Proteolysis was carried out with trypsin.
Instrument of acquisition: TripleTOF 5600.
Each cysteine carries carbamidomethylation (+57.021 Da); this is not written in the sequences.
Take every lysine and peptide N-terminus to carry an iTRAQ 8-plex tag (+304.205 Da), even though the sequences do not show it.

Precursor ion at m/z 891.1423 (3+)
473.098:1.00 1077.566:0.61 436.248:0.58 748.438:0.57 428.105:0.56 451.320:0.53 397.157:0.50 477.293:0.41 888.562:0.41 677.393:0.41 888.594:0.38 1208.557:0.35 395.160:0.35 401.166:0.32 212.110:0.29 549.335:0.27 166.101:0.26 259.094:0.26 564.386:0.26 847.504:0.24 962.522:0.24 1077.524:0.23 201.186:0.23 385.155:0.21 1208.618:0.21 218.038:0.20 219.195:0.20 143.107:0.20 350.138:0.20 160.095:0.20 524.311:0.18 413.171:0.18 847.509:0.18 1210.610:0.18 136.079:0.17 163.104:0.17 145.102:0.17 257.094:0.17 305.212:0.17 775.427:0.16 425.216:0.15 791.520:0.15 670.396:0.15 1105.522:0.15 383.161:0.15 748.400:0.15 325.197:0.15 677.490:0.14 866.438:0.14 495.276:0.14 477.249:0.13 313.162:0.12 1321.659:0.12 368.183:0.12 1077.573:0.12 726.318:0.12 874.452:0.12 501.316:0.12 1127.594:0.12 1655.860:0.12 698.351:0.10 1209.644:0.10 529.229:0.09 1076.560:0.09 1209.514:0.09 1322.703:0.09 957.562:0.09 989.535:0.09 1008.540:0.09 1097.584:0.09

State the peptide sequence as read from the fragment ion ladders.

Converting the precursor at m/z 891.1423 (3+) to neutral mass gives 2670.405 Da.

y ladder (C-terminus first), start = water + proton (19.018):
y1 451.320: +432.302 = K(+304.21)
y2 564.386: +113.066 = L/I
y3 677.490: +113.104 = L/I
y4 791.520: +114.030 = N
Last y -> MH+ (whole peptide): 1879.89 = a gap (residues unknown)

Start at 1.007 (a proton) and follow the b series from the N-terminus:
b1 436.248: +435.241 = M with the terminal +304.21
b2 549.335: +113.087 = L/I
b3 677.393: +128.058 = Q
b4 748.438: +71.045 = A
b5 847.504: +99.066 = V
b6 962.522: +115.018 = D
b7 1077.566: +115.044 = D
b8 1208.618: +131.052 = M

b 1208.618 plus y 791.520 differs from the neutral mass plus two protons by 672.28 = a gap (residues unknown)

That gives MLQAVDDM<gap 672.28>NLLK; these steps do not settle the rest. L is written for L/I.

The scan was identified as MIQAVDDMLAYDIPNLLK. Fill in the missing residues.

672.28 Da is LAYDIP, whose residues add up to 672.348.
Total: 2670.459 Da calculated, 2670.405 Da from the precursor.

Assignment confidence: 99%
Peaks accounted for: 305.212 = tag ion, 350.138 = int AYD, 401.166 = int AVDD, 436.248 = b(1), 451.320 = y(1), 549.335 = b(2), 564.386 = y(2), 677.393 = b(3), 677.490 = y(3), 748.438 = b(4), 791.520 = y(4), 847.504 = b(5), 888.594 = y(5), 962.522 = b(6), 989.535 = y(15)-NH3²⁺, 1077.566 = b(7), 1208.618 = b(8), 1321.659 = b(9)